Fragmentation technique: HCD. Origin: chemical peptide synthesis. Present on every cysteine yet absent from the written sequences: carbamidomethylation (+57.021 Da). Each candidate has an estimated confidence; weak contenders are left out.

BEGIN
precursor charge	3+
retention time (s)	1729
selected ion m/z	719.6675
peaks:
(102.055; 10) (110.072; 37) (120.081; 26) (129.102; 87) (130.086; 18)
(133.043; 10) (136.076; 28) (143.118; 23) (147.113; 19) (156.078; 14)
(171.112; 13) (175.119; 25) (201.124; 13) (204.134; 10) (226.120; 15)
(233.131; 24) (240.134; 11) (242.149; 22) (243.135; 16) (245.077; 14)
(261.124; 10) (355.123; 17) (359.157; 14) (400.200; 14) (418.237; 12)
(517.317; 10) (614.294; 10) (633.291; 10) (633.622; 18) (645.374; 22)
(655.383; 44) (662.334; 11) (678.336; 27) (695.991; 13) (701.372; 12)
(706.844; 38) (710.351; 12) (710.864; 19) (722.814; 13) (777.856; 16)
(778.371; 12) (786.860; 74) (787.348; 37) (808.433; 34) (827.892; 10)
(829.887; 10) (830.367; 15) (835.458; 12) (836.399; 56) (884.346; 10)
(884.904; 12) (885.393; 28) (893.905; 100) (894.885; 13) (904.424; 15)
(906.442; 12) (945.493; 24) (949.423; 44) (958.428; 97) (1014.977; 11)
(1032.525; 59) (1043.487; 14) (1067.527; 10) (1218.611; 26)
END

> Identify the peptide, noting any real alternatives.
  AGIEDVCGHWSHYQVRDK | 0.99

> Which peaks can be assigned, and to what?
y1+: 147.113
y3+: 418.237
y4+: 517.317
y5+: 645.374
y6+: 808.433
y7+: 945.493
y8+: 1032.525
y9+: 1218.611
y10++: 678.336
y11++: 706.844
y12++: 786.860
y13++: 836.399
y14++: 893.905
y15++: 958.428
y16++: 1014.977
y17++: 1043.487
y17+++: 695.991
b3+: 242.149
y1-H2O+: 129.102
y1-NH3+: 130.086
y12-H2O++: 777.856
y13-NH3++: 827.892
y14-H2O++: 884.904
y14-NH3++: 885.393
y15-H2O++: 949.423
int(GI-CO): 143.118
int(GI): 171.112
int(IE): 243.135
int(ED): 245.077
imm. E: 102.055
imm. H: 110.072
imm. C(cam): 133.043
imm. Y: 136.076